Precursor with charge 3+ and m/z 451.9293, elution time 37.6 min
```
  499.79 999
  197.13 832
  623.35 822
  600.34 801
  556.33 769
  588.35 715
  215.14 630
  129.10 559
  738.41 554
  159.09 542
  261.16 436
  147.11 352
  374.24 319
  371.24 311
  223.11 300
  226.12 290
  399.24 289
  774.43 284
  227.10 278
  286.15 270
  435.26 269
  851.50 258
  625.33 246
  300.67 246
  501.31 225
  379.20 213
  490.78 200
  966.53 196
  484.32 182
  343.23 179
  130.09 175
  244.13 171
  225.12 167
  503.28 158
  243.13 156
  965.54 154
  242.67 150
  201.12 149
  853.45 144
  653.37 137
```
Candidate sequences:
  ELIERIPELNK | 99%
Modifications: none
Theoretical neutral mass: 1352.7664 Da
Error: -0.2 ppm
Intensity explained: 58%
Bonds covered: 8 of 10
Organism: Homo sapiens
Order not shown by the fragments: E1-L2, R5-I6
What each peak is: 499.79 is y8++; 623.35 is b5-H2O+; 600.34 is y5+; 556.33 is y9++; 215.14 is a2+; 129.10 is y1-H2O+; 261.16 is y2+; 147.11 is y1+; 374.24 is y3+; 399.24 is IER internal; 227.10 is PE internal; 286.15 is ER internal; 435.26 is y7++; 851.50 is b7+; 300.67 is y5++; 130.09 is y1-NH3+; 244.13 is y2-NH3+; 225.12 is b2-H2O+; 503.28 is y4+; 243.13 is b2+

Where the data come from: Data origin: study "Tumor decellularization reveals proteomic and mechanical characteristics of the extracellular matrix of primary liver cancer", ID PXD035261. Source species: Homo sapiens. Proteolysis was carried out with trypsin. Fragmentation: HCD; instrument: Orbitrap Fusion Lumos.